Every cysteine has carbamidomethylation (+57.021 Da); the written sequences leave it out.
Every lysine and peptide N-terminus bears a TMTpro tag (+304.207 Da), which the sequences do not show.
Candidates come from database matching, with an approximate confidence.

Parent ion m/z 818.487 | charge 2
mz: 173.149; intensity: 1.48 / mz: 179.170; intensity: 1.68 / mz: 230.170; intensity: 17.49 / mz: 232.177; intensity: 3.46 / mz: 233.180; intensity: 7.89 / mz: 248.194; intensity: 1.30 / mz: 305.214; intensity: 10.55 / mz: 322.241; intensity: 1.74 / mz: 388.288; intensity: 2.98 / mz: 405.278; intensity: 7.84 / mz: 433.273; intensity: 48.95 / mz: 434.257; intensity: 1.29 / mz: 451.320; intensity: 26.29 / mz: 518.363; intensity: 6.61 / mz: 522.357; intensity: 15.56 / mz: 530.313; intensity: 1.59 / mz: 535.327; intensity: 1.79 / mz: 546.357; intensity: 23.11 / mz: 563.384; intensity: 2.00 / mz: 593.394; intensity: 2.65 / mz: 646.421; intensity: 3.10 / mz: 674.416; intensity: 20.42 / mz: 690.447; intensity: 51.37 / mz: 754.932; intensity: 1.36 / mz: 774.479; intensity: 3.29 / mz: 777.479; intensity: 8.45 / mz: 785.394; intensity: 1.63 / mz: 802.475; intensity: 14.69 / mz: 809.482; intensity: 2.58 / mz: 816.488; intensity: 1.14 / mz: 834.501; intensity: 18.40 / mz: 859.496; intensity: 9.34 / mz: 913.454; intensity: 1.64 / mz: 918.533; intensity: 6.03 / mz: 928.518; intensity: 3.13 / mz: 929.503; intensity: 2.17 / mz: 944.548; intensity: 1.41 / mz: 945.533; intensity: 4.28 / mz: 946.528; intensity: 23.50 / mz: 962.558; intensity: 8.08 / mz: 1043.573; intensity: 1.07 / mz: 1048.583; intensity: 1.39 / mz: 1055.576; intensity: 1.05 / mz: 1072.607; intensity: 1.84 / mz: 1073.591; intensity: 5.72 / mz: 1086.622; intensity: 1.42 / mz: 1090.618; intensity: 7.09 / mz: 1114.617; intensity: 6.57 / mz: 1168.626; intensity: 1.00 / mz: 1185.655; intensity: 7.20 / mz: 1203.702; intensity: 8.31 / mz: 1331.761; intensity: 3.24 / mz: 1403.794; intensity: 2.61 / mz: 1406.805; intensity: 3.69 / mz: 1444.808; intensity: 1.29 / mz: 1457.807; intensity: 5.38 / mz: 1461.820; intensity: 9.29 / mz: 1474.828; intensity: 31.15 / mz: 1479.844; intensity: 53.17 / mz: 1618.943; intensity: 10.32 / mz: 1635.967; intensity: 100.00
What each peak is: 451.32 [y1], 522.36 [y2], 593.39 [y3], 690.45 [y4], 777.48 [y5], 834.50 [y6], 962.56 [y7], 1090.62 [y8], 1203.70 [y9], 433.27 [b1], 546.36 [b2], 674.42 [b3], 802.48 [b4], 859.50 [b5], 946.53 [b6], 1043.57 [b7], 1114.62 [b8], 1185.66 [b9], 816.49 [y6-H2O], 944.55 [y7-H2O], 945.53 [y7-NH3], 1072.61 [y8-H2O], 1073.59 [y8-NH3], 928.52 [b6-H2O], 929.50 [b6-NH3], 1168.63 [b9-NH3], 405.28 [a1], 518.36 [a2], 646.42 [a3], 774.48 [a4], 918.53 [a6], 1086.62 [a8], 809.48 [precursor-H2O(2+)], 1635.97 [precursor], 305.21 [whole tag]
ID: QIQQGSPAAK [almost certain, 99%]
Modifications: only the fixed ones
Calculated mass: 1634.9601 Da
Bonds covered: 9 of 9
Taxon: Python bivittatus
Measured neutral mass: 1634.959 Da

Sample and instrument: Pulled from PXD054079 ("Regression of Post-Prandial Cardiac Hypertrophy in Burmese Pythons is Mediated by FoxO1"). Sample origin: Python bivittatus. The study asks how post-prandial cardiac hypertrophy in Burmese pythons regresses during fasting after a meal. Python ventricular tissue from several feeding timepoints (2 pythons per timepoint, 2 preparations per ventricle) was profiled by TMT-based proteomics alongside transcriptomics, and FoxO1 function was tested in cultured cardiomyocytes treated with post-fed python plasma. Proteins were subjected to digestion with trypsin. The mass spectrometer used for acquisition was Q Exactive HF-X. Multiply charged fragments may be listed at their singly charged m/z, since the data were charge-deconvoluted.